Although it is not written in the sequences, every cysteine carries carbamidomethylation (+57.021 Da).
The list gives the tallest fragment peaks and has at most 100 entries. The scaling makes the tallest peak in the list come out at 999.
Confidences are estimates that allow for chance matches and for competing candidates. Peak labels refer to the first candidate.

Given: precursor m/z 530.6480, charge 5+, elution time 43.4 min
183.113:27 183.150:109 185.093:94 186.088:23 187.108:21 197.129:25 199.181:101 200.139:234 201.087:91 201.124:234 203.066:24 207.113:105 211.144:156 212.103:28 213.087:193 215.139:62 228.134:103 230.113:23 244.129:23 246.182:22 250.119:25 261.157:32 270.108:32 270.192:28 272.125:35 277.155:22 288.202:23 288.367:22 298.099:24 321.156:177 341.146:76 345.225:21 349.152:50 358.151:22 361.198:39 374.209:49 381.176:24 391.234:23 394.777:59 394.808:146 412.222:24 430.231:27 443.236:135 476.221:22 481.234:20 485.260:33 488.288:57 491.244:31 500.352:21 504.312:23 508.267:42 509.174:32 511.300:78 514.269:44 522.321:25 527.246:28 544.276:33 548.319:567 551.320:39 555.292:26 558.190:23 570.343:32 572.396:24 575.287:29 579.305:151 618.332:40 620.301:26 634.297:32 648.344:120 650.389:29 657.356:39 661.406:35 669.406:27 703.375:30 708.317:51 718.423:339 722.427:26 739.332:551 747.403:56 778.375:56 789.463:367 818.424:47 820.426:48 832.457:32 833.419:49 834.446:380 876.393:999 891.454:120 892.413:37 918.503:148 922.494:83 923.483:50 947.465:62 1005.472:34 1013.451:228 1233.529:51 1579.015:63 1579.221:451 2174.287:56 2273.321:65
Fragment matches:
361.198	y2 +WR
508.267	y3 +F
579.305	y4 +A
739.332	y5 +C
876.393	y6 +H
1013.451	y7 +H
1233.529	y9 +GY
201.124	b2 +IS
657.356	b6
820.426	b7 +Y
891.454	b8 +A
491.244	y3-NH3
183.113	b2-H2O
527.246	prec-NH3^5
341.146	internal-PDQ
349.152	internal-NYA
358.151	internal-GYH
430.231	internal-SDKV
Possible peptides:
#1 ISDKVNYANPDQAGYHHCAFWR | very high
PTMs: only the fixed ones | Elemental formula: C118H165N35O34S | Monoisotopic mass: 2648.1979 Da | Error: +2.2 ppm | Intensity explained: 31% | From protein: Gynecophoral canal protein (A0A3Q0KVH0) | Measured neutral mass: 2648.204 Da | Order taken from the database: I1-S2, D3-N6, N9-A13, G14-Y15, W21-R22

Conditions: Organism of origin: Schistosoma mansoni. Sample conditions: material: esophageal fragment; time: adult, 45 days after mouse infection. The digesting enzyme was trypsin.